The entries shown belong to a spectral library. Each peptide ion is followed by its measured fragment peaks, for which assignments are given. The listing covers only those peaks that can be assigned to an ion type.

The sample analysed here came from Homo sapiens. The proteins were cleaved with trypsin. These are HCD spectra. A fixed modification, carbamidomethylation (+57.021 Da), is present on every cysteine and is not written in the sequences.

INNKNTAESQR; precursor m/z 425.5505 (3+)
102.06 33 immonium E
145.10 36 internal TA-CO
155.08 26 internal TA-H2O
158.09 34 y(1)-NH3
173.09 35 internal TA
175.12 323 y(1)
200.14 30 a(2)
211.11 78 b(2)-NH3
216.10 76 internal NT
228.13 117 b(2)
229.09 69 internal NN
243.14 73 internal NK
286.15 108 y(2)-NH3
303.18 69 y(2)
357.19 29 internal NNK
390.21 493 y(3)
458.24 70 y(8)-H2O^2
458.73 27 y(8)-NH3^2
467.24 115 y(8)^2
471.23 28 internal NNKN
501.24 169 y(4)-H2O
515.75 30 y(9)-NH3^2
516.25 31 y(9)-NH3^2 iso1
519.25 999 y(4)
524.26 87 y(9)^2
567.29 27 b(5)-NH3
572.28 96 y(5)-H2O
572.77 190 y(10)-NH3^2
581.29 160 y(10)^2
584.31 56 b(5)
590.29 401 y(5)
668.34 31 b(6)-NH3
673.33 59 y(6)-H2O
691.34 388 y(6)
787.37 129 y(7)-H2O
788.36 206 y(7)-NH3
805.38 649 y(7)
933.47 110 y(8)
Confidence: 99%